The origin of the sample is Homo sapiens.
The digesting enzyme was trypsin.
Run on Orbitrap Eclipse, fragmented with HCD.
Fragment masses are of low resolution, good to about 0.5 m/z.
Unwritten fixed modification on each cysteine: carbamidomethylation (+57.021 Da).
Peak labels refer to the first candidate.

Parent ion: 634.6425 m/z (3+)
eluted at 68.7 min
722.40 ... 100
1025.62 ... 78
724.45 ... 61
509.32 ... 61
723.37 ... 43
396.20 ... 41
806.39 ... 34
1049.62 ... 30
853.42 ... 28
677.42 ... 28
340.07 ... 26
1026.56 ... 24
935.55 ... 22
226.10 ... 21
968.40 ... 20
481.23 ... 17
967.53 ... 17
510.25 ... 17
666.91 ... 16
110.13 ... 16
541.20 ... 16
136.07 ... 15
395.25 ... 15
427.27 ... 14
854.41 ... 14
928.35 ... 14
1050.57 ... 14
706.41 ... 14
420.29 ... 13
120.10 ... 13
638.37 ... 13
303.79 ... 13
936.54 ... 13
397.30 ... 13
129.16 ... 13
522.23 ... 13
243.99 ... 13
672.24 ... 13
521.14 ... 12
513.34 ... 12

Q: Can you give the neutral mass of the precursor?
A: 1900.906 Da, obtained as 3 × (m/z − 1.00728).

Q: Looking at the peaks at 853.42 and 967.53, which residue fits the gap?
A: Gap: 114.11 | Match: asparagine (N) | Residue mass: 114.04

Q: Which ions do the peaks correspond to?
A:
420.29 → y3
722.40 → y6
853.42 → y7
427.27 → y7(2+)
967.53 → y8
396.20 → b4
509.32 → b5
677.42 → b7
806.39 → b8
935.55 → b9
1049.62 → b10
129.16 → y1-H2O
397.30 → b4 iso1
510.25 → b5 iso1
723.37 → y6 iso1
854.41 → y7 iso1
936.54 → b9 iso1
1050.57 → b10 iso1

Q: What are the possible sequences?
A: LPQGLPAEENMSNTCLK, 99%

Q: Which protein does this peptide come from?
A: Large ribosomal subunit protein uL30m (MRPL30, Q8TCC3), residues 124 to 140.

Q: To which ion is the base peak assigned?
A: Identity of m/z 722.40: y6 - the last 6 residues (SNTCLK), charge 1+.

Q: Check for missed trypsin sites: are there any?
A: Zero.